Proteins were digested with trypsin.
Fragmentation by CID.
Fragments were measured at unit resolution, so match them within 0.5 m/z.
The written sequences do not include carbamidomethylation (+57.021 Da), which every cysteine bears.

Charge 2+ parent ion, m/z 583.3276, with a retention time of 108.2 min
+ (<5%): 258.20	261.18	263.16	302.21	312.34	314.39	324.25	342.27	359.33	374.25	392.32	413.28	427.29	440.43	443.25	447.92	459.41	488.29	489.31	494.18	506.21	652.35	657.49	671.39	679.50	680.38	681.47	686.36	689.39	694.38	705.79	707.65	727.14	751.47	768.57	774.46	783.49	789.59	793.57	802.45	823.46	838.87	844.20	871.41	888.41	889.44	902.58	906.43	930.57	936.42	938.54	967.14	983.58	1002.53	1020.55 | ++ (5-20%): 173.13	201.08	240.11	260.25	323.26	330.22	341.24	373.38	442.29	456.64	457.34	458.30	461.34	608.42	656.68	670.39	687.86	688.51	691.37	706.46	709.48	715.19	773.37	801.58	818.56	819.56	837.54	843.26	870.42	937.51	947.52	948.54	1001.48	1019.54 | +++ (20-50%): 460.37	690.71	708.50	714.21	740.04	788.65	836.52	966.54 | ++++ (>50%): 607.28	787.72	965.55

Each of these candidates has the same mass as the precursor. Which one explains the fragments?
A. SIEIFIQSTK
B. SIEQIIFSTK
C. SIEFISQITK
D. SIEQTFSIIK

Option: D; peptide: SIEQTFSIIK.

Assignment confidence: 99%
Fragment matches: y2 +IK at 260.25; y3 +I at 373.38; y4 +S at 460.37; y5 +F at 607.28; y6 +T at 708.50; y7 +Q at 836.52; y8 +E at 965.55; b2 +SI at 201.08; b3 +E at 330.22; b4 +Q at 458.30; b6 +TF at 706.46; b8 +SI at 906.43; b9 +I at 1019.54; y4-18 at 442.29; y6-17 at 691.37; y7-18 at 818.56; y8-18 at 947.52; b8-18 at 888.41; b9-18 at 1001.48; a2 at 173.13; a3 at 302.21; y3 iso1 at 374.25; b4 iso1 at 459.41; y4 iso1 at 461.34; y5 iso1 at 608.42; y6 iso1 at 709.48; y7 iso1 at 837.54; y8 iso1 at 966.54; b9 iso1 at 1020.55